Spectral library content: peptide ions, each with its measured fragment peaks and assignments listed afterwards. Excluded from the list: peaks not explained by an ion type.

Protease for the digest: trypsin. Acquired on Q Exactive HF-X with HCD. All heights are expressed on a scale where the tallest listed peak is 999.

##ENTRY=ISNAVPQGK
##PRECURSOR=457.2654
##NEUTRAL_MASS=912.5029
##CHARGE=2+
# m/z (Th),RelativeIntensity,Ion
101.073,49,immonium Q
129.104,223,y1-H2O
130.088,93,y1-NH3
147.115,133,y1
173.131,219,a2
186.089,46,internal NA
201.126,154,b2
202.085,43,internal SN
204.137,62,y2
226.121,134,internal PQ
273.123,109,internal SNA
283.142,37,internal PQG
285.159,34,internal NAV
297.158,24,b3-H2O
315.169,67,b3
325.191,28,internal VPQ
332.196,31,y3
372.195,46,internal SNAV
386.206,63,b4
411.241,76,y4-H2O
429.251,999,y4
528.321,121,y5
599.360,96,y6
696.371,25,y7-NH3
713.404,156,y7
800.436,234,y8
ID confidence: very high

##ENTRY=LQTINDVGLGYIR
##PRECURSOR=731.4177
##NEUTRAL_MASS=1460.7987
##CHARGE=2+
# m/z (Th),RelativeIntensity,Ion
101.073,105,immonium Q
136.077,250,immonium Y
175.121,231,y1
187.110,310,internal DV-CO
187.146,248,internal TI-CO
197.131,143,internal TI-H2O
212.106,82,internal QT-H2O
214.158,75,a2
215.105,242,internal DV
215.141,176,internal TI
225.126,339,b2-NH3
230.116,69,internal QT
242.153,999,b2
315.207,86,a3
325.191,329,b3-H2O
343.203,377,b3
438.276,75,b4-H2O
508.295,234,y4
621.380,68,y5
678.402,620,y6
777.479,370,y7
892.499,250,y8
989.515,79,y9-NH3
1006.541,869,y9
1119.625,380,y10
1220.679,955,y11
ID confidence: very high

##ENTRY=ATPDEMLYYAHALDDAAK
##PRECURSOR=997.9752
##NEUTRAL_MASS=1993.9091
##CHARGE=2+
# m/z (Th),RelativeIntensity,Ion
129.104,129,y1-H2O
130.088,106,y1-NH3
145.099,124,a2
147.115,247,y1
173.094,182,b2
213.090,279,internal PD
218.153,160,y2
272.164,213,y3-NH3
289.191,211,y3
314.140,66,internal TPD
342.134,531,internal PDE
404.218,223,y4
473.177,347,internal PDEM
496.209,72,b5-H2O
514.219,91,b5
519.247,131,y5
586.260,225,internal PDEML
627.251,105,b6-H2O
632.332,165,y6
645.261,87,b6
703.371,233,y7
740.332,106,b7-H2O
749.324,124,internal PDEMLY
758.348,79,b7
805.892,72,y14^2
840.432,347,y8
903.411,99,y16-NH3^2
911.473,370,y9
911.928,735,y16^2
912.433,999,y16^2 iso1
988.974,84,p-H2O^2
989.468,119,p-NH3^2
1074.535,485,y10
1237.600,524,y11
1350.687,234,y12
1481.734,107,y13
ID confidence: very high

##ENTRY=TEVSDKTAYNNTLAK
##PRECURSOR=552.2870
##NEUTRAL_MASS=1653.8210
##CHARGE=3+
# m/z (Th),RelativeIntensity,Ion
129.104,825,y1-H2O
130.088,132,y1-NH3
136.078,168,immonium Y
147.115,259,y1
203.105,999,a2
218.153,214,y2
231.100,870,b2
562.317,138,y10^2
660.379,135,y6
663.347,316,y12^2
712.881,501,y13^2
823.442,179,y7
894.479,214,y8
995.526,303,y9
ID confidence: very high